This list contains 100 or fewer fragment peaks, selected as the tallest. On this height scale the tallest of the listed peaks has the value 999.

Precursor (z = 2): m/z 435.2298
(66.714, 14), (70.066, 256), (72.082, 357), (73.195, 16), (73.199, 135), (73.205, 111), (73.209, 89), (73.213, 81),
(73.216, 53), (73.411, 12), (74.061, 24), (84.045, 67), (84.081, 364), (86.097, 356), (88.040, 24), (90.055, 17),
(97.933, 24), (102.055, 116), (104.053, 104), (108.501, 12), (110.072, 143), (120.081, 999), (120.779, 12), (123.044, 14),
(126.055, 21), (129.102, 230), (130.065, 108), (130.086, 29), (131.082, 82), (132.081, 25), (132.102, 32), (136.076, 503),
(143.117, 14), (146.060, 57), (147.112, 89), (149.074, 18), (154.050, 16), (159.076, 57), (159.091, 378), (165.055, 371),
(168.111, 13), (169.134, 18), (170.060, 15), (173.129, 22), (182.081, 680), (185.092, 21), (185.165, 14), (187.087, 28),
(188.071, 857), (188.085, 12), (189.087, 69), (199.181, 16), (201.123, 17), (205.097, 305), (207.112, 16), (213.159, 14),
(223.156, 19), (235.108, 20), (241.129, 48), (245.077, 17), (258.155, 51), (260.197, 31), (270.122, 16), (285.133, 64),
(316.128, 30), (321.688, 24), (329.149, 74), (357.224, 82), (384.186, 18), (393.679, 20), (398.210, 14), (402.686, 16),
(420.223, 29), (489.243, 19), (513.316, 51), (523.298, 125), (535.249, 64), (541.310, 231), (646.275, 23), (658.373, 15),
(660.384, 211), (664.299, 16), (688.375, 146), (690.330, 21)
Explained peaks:
182.081: y1
329.149: y2
258.155: b2
357.224: b3
541.310: b5
688.375: b6
241.129: b2-NH3
523.298: b5-H2O
74.061: a1
513.316: a5
660.384: a6
70.066: immonium P
72.082: immonium V
120.081: immonium F
136.076: immonium Y
First choice: TRVPSFY (moderate)

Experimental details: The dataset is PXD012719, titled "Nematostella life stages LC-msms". The material is from Nematostella vectensis. Digestion of the proteins employed trypsin. Measured on Q Exactive (HCD).